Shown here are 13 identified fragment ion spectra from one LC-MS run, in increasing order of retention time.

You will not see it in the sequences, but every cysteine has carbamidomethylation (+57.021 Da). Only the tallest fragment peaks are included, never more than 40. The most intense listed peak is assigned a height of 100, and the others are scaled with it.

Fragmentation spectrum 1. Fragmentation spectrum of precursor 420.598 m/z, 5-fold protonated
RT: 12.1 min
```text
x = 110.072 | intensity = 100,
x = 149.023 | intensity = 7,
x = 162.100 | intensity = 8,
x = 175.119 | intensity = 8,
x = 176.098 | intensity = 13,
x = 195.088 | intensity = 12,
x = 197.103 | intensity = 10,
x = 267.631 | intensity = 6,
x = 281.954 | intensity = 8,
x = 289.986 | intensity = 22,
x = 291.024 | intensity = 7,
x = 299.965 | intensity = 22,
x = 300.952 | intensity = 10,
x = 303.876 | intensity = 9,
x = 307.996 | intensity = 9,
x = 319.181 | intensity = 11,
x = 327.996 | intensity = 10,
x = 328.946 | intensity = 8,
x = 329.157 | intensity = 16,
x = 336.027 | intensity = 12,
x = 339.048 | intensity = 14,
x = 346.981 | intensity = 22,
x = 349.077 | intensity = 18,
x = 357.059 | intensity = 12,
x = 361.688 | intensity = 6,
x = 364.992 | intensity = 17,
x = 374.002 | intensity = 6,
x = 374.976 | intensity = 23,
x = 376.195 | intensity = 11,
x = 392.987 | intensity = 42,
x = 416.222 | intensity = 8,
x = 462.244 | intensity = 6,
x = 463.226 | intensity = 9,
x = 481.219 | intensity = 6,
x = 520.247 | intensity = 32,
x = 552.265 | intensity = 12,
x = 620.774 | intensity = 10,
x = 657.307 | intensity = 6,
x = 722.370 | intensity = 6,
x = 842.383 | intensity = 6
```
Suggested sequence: GRHGSGLGHSSSHGQHGSGSGR
Estimated confidence: probable
Peak annotations: 110.072 = imm H, 175.119 = y1, 176.098 = b3++, 195.088 = int HG, 197.103 = b2-NH3, 267.631 = b6-H2O++, 329.157 = y7++, 361.688 = b8++, 376.195 = y4, 463.226 = y5, 481.219 = y10-H2O++, 520.247 = y6, 552.265 = b6, 620.774 = y13++, 657.307 = y7, 722.370 = b8, 842.383 = y9

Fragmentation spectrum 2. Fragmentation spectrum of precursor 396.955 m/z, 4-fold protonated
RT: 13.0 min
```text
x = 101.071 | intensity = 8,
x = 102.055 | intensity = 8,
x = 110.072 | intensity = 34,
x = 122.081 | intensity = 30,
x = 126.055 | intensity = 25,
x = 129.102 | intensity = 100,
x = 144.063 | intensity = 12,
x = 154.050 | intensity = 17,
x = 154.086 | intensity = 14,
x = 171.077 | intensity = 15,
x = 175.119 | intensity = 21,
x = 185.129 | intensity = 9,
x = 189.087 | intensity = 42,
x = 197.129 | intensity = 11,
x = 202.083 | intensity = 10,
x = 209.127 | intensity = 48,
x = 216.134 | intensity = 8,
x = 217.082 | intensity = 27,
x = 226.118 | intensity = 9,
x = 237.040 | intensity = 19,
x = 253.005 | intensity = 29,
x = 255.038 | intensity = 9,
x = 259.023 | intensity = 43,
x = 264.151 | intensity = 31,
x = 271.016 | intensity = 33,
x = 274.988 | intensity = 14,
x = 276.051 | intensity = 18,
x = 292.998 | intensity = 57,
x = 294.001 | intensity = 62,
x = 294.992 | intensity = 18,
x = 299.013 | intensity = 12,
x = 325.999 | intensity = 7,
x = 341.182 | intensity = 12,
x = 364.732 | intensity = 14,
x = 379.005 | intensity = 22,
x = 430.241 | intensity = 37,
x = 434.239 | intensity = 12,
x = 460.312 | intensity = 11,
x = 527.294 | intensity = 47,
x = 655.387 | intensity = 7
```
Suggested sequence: SEASSKQPDKPPASR
Estimated confidence: probable
Peak annotations: 101.071 = imm Q, 102.055 = imm E, 175.119 = y1, 189.087 = a2, 217.082 = b2, 264.151 = y5++, 341.182 = int PDK, 430.241 = y4, 434.239 = y8++, 527.294 = y5, 655.387 = y6

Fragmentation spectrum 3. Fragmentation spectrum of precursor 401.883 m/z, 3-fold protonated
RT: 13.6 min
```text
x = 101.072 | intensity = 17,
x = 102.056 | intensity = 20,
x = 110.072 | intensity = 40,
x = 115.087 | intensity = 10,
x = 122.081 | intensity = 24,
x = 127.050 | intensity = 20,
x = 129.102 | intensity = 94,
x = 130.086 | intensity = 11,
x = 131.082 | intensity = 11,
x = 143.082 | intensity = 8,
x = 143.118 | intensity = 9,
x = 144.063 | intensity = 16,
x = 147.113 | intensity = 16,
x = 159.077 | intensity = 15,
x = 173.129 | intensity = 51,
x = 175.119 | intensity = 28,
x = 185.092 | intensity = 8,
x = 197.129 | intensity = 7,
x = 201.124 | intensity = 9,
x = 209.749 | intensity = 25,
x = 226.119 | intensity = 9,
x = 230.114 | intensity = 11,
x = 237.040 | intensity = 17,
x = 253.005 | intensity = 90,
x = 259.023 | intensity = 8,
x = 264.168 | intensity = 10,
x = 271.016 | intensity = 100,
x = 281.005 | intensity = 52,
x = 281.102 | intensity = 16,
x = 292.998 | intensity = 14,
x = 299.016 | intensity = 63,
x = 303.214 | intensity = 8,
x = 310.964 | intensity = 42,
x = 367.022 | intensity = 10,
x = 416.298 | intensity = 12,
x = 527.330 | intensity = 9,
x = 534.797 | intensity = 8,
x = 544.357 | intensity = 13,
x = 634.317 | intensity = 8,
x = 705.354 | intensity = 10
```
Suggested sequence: GDKETEQLRK
Estimated confidence: probable
Peak annotations: 101.072 = imm Q, 102.056 = imm E, 129.102 = y1-H2O, 130.086 = y1-NH3, 147.113 = y1, 264.168 = y4-NH3++, 303.214 = y2, 416.298 = y3, 527.330 = y4-NH3, 544.357 = y4

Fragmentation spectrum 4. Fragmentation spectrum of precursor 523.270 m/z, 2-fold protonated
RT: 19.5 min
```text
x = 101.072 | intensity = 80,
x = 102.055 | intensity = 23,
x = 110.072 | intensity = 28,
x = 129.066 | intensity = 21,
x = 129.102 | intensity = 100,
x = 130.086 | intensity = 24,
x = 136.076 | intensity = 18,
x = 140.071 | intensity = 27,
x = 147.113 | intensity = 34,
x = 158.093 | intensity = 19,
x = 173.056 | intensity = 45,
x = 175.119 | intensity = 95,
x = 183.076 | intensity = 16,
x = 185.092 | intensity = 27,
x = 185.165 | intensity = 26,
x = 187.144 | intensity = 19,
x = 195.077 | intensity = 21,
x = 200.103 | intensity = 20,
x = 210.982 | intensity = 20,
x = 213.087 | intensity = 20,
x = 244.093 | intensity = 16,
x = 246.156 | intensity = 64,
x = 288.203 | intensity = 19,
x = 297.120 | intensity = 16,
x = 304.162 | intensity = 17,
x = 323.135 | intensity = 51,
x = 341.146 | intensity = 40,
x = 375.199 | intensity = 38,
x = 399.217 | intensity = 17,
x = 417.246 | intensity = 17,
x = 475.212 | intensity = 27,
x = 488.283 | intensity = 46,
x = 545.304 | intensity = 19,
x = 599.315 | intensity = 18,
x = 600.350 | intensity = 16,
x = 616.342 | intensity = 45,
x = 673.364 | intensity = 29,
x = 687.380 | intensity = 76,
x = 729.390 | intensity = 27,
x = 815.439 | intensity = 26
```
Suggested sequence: ETQAQLEAR
Estimated confidence: secure
Peak annotations: 101.072 = imm Q, 102.055 = a1, 158.093 = y1-NH3, 175.119 = y1, 200.103 = int QA, 213.087 = b2-H2O, 246.156 = y2, 341.146 = b3-H2O, 375.199 = y3, 399.217 = y7-H2O++, 488.283 = y4, 599.315 = y5-NH3, 616.342 = y5, 687.380 = y6, 815.439 = y7

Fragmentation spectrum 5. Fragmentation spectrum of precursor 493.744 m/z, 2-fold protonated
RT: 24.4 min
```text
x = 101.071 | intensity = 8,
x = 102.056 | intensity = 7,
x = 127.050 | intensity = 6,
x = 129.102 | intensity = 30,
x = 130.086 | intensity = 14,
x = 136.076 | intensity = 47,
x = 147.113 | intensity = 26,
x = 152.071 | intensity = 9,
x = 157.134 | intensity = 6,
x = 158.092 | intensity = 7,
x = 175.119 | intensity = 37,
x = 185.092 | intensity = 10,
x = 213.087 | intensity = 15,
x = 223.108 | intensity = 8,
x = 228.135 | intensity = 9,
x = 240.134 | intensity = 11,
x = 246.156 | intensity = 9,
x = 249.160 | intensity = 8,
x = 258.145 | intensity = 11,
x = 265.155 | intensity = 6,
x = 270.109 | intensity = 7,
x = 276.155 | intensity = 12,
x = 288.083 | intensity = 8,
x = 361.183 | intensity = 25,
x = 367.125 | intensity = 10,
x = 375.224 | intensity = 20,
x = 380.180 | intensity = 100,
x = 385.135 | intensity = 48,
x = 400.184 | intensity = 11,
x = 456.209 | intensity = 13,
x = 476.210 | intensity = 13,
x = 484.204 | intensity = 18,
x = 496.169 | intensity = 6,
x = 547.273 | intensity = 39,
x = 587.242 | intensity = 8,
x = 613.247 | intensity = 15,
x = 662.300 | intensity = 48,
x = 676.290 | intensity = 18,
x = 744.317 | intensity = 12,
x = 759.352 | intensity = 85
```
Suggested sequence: GGIPDGDVEK
Estimated confidence: secure
Peak annotations: 102.056 = imm E, 129.102 = y1-H2O, 130.086 = y1-NH3, 147.113 = y1, 185.092 = int PD-CO, 213.087 = int PD, 228.135 = b3, 258.145 = y2-H2O, 270.109 = int PDG, 276.155 = y2, 288.083 = int DGD, 375.224 = y3, 380.180 = y7++, 385.135 = int PDGD, 484.204 = int PDGDV, 547.273 = y5, 613.247 = int PDGDVE, 662.300 = y6, 759.352 = y7

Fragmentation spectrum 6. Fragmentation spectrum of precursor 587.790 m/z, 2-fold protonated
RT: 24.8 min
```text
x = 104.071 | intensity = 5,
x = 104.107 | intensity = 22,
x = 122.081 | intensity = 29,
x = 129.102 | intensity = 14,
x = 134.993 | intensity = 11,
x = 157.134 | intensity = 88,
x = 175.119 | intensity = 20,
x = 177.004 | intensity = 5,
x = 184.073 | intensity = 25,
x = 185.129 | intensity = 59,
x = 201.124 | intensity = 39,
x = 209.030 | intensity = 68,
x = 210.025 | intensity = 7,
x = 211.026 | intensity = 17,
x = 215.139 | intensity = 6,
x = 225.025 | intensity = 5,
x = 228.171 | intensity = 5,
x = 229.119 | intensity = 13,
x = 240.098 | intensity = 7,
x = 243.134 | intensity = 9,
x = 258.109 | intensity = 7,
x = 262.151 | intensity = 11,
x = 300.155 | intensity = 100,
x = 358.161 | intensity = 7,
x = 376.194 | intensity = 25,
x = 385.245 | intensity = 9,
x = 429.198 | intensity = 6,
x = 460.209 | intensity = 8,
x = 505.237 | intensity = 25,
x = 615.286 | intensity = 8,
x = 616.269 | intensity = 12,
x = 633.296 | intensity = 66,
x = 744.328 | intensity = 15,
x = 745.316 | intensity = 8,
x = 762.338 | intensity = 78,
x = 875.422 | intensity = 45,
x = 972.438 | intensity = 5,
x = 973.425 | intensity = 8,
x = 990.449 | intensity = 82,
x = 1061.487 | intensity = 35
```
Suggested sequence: LADLEQENSR
Estimated confidence: secure
Peak annotations: 157.134 = a2, 175.119 = y1, 185.129 = b2, 201.124 = int DL-CO, 215.139 = int LE-CO, 229.119 = int DL, 240.098 = int EQ-H2O, 243.134 = int LE, 258.109 = int EQ, 262.151 = y2, 300.155 = b3, 358.161 = int DLE, 376.194 = y3, 429.198 = int ADLE, 505.237 = y4, 615.286 = y5-H2O, 616.269 = y5-NH3, 633.296 = y5, 744.328 = y6-H2O, 745.316 = y6-NH3, 762.338 = y6, 875.422 = y7, 972.438 = y8-H2O, 973.425 = y8-NH3, 990.449 = y8, 1061.487 = y9

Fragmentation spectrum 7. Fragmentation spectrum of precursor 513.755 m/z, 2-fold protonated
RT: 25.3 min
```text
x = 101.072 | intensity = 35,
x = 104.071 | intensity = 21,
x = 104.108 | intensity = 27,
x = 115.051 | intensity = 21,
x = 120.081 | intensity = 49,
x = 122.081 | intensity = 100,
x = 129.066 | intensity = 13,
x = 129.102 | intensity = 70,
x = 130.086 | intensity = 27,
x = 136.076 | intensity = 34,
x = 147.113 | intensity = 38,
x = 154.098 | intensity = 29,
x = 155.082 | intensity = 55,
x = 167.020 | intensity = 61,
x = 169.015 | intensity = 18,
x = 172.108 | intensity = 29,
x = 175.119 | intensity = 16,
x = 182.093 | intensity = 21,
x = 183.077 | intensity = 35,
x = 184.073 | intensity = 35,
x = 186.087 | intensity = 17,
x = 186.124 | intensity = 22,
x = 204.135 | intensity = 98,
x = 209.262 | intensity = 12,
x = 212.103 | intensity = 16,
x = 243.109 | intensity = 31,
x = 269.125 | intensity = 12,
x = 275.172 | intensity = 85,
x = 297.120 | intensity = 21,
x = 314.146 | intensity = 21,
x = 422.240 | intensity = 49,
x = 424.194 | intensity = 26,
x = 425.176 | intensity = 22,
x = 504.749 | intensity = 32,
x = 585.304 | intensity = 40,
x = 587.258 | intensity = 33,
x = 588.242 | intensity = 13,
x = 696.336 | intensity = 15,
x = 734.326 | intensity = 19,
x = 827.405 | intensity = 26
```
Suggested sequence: QAGGQYFAGK
Estimated confidence: secure
Peak annotations: 101.072 = a1, 115.051 = int GG, 120.081 = imm F, 129.066 = int AG, 129.102 = y1-H2O, 130.086 = y1-NH3, 136.076 = imm Y, 147.113 = y1, 172.108 = a2, 182.093 = b2-H2O, 183.077 = b2-NH3, 186.087 = int GQ, 186.124 = y2-H2O, 204.135 = y2, 243.109 = int GGQ, 275.172 = y3, 297.120 = b4-NH3, 314.146 = b4, 422.240 = y4, 424.194 = b5-H2O, 425.176 = b5-NH3, 504.749 = prec-H2O++, 585.304 = y5, 587.258 = b6-H2O, 588.242 = b6-NH3, 696.336 = y6-NH3, 734.326 = b7-H2O, 827.405 = y8

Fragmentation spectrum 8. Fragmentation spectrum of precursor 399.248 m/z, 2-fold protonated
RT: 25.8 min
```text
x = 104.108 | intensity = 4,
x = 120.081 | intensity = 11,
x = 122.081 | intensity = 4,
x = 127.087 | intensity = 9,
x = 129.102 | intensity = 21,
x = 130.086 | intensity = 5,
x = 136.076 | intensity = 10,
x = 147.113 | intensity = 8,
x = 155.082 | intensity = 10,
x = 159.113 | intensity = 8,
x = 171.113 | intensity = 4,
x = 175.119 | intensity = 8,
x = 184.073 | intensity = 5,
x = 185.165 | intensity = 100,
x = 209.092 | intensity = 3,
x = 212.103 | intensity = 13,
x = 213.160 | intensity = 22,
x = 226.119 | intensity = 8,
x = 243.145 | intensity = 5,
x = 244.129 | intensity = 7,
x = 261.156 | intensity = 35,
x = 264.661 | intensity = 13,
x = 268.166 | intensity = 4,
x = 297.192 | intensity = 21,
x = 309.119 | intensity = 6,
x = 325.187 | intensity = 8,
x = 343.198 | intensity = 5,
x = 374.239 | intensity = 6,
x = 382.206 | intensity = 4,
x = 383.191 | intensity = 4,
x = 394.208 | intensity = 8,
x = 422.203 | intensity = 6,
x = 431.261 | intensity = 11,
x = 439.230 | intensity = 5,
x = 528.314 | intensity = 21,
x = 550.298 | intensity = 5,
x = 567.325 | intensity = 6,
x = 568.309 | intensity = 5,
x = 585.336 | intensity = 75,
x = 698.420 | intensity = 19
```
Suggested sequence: VLGPGLNK
Estimated confidence: secure
Peak annotations: 127.087 = int GP-CO, 129.102 = y1-H2O, 130.086 = y1-NH3, 147.113 = y1, 155.082 = int GP, 171.113 = int LG, 185.165 = a2, 212.103 = int GPG, 213.160 = b2, 243.145 = y2-H2O, 244.129 = y2-NH3, 261.156 = y2, 264.661 = y5++, 268.166 = int LGP, 325.187 = int LGPG, 374.239 = y3, 382.206 = int PGLN, 431.261 = y4, 528.314 = y5, 568.309 = y6-NH3, 585.336 = y6, 698.420 = y7

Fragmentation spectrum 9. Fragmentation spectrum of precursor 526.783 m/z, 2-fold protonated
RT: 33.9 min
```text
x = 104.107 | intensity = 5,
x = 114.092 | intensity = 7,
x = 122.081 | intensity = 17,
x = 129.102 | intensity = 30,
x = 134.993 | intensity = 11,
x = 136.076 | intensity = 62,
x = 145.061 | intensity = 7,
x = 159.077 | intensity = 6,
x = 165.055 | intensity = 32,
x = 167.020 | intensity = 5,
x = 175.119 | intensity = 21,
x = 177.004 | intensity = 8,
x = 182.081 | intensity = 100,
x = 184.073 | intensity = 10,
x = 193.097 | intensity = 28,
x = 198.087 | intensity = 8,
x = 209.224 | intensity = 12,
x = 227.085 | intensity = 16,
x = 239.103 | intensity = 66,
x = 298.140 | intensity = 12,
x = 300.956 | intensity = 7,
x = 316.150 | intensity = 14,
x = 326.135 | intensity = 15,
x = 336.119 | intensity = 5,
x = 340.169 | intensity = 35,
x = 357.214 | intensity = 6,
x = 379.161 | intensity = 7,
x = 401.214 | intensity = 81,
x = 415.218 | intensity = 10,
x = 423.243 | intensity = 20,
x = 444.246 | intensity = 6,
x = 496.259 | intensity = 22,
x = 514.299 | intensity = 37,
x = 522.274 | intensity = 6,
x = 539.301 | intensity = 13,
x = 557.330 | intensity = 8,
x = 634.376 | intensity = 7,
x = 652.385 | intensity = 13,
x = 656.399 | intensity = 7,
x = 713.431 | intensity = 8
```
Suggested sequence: LKDSLVASGY
Estimated confidence: secure
Peak annotations: 136.076 = imm Y, 182.081 = y1, 239.103 = y2, 298.140 = int DSL-H2O, 316.150 = int DSL, 326.135 = y3, 357.214 = b3, 379.161 = y4-H2O, 415.218 = int DSLV, 444.246 = b4, 557.330 = b5, 656.399 = b6

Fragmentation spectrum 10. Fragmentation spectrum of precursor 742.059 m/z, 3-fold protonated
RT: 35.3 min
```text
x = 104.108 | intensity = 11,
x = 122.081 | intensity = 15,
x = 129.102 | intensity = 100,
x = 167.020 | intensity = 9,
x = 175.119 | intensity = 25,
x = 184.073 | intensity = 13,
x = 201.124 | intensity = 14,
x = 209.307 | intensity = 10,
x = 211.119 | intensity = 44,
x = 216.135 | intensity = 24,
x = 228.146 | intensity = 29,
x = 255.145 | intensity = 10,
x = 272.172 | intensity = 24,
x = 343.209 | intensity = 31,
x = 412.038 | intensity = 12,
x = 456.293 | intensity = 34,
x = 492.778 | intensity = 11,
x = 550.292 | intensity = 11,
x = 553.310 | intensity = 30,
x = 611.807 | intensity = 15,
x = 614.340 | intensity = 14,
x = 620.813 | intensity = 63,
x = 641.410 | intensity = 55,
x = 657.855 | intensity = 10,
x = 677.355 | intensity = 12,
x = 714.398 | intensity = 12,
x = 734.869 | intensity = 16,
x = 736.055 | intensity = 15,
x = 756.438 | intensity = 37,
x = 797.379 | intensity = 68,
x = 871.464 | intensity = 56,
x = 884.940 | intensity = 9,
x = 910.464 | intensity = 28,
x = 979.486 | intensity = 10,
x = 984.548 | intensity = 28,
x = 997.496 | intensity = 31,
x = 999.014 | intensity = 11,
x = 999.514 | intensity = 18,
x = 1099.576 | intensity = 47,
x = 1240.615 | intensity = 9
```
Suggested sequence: ARPLDEDLSKDIDDGKIAPR
Estimated confidence: secure
Peak annotations: 175.119 = y1, 201.124 = int LS, 211.119 = b2-NH3, 216.135 = int SK, 228.146 = b2, 255.145 = y2-NH3, 272.172 = y2, 343.209 = y3, 456.293 = y4, 492.778 = y9++, 550.292 = y10++, 553.310 = b5, 611.807 = b11-H2O++, 614.340 = y11++, 620.813 = b11++, 641.410 = y6, 657.855 = y12++, 677.355 = b12++, 714.398 = y13++, 734.869 = b13++, 736.055 = prec-H2O+++, 756.438 = y7, 797.379 = b7, 871.464 = y8, 884.940 = b16++, 910.464 = b8, 979.486 = b9-H2O, 984.548 = y9, 997.496 = b9, 999.014 = y18++, 999.514 = y18++ isotope, 1099.576 = y10, 1240.615 = b11

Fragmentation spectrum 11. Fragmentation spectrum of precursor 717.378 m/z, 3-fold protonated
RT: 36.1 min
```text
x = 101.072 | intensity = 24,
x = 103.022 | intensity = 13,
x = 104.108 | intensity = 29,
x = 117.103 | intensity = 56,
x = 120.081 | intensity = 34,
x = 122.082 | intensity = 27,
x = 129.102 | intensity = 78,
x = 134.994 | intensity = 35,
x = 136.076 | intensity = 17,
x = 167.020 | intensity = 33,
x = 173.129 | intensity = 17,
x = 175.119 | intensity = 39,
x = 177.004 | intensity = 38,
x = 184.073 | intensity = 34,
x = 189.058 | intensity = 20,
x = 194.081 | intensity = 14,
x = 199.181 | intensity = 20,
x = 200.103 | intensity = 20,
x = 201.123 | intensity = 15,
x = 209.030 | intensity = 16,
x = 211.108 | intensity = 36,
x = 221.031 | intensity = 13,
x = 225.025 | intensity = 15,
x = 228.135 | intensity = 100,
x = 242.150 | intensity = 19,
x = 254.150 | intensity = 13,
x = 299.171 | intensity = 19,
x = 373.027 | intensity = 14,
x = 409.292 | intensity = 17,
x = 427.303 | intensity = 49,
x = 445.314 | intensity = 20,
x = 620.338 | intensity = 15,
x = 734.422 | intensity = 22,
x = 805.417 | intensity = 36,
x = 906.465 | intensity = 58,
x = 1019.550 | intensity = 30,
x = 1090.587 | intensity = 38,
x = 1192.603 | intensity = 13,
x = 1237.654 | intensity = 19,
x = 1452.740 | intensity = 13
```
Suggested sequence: VQASLQANTFAITGQSETKR
Estimated confidence: secure
Peak annotations: 101.072 = imm Q, 120.081 = imm F, 175.119 = y1, 211.108 = b2-NH3, 228.135 = b2, 299.171 = b3, 620.338 = y5, 805.417 = y7, 906.465 = y8, 1019.550 = y9, 1090.587 = y10, 1237.654 = y11, 1452.740 = y13

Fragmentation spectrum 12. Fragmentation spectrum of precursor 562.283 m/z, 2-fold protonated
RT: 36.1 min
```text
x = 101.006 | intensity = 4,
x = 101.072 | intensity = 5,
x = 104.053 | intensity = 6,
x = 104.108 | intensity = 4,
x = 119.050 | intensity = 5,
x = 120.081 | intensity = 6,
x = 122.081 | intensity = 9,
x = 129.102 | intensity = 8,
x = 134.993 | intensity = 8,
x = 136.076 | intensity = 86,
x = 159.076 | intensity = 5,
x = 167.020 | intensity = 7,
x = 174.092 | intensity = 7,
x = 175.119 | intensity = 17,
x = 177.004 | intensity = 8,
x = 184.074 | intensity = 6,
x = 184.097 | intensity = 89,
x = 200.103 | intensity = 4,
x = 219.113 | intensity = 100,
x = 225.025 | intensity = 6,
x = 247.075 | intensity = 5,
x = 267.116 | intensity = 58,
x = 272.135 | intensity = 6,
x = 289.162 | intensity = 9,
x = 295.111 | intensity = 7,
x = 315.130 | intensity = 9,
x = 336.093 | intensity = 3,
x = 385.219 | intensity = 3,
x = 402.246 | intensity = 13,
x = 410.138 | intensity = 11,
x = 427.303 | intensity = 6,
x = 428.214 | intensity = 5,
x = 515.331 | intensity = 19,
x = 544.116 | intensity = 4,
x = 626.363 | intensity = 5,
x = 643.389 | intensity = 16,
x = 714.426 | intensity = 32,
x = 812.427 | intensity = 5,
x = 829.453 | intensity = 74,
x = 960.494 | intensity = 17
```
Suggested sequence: YMDAQLLNR
Estimated confidence: secure
Peak annotations: 101.072 = imm Q, 104.053 = imm M, 136.076 = imm Y, 175.119 = y1, 200.103 = int AQ, 247.075 = int MD, 267.116 = a2, 272.135 = y2-NH3, 289.162 = y2, 295.111 = b2, 315.130 = int DAQ, 385.219 = y3-NH3, 402.246 = y3, 410.138 = b3, 428.214 = int DAQL, 515.331 = y4, 626.363 = y5-NH3, 643.389 = y5, 714.426 = y6, 812.427 = y7-NH3, 829.453 = y7, 960.494 = y8

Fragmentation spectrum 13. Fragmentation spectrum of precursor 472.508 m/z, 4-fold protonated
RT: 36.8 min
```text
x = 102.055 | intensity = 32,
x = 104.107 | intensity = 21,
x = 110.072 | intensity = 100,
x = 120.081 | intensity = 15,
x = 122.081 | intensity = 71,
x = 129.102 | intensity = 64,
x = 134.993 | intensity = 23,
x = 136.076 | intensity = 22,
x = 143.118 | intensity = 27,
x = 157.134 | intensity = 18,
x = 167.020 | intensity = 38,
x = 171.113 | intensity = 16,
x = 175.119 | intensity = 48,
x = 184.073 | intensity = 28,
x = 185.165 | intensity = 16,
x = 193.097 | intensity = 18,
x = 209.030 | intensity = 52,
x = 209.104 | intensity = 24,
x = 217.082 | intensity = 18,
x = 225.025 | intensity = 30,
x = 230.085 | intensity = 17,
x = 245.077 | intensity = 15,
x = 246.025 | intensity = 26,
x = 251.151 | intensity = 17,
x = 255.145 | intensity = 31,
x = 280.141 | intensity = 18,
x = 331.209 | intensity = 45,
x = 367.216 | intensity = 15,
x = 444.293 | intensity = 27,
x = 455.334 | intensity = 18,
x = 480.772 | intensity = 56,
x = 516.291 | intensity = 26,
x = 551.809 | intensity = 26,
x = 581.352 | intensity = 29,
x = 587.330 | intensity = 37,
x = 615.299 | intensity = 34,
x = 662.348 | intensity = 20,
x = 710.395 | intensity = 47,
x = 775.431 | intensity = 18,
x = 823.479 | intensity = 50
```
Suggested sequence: KLDEEVAAAHLEHLGVR
Estimated confidence: secure
Peak annotations: 102.055 = imm E, 110.072 = imm H, 143.118 = int VA-CO, 171.113 = int VA, 175.119 = y1, 209.104 = int AH, 217.082 = int DE-CO, 245.077 = int DE, 251.151 = int HL, 280.141 = int AAH, 331.209 = y3, 444.293 = y4, 480.772 = y8++, 516.291 = y9++, 551.809 = y10++, 581.352 = y5, 587.330 = y11++, 615.299 = b5, 710.395 = y6, 823.479 = y7

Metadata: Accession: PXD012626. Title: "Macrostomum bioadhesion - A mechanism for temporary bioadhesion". Sample from Macrostomum lignano. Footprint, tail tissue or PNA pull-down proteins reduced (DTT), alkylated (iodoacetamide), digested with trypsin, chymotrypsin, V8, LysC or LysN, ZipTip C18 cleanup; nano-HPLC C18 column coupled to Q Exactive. Recorded for this sample: strain: DV1. Cleaved with trypsin. Which instrument and fragmentation? Q Exactive and HCD.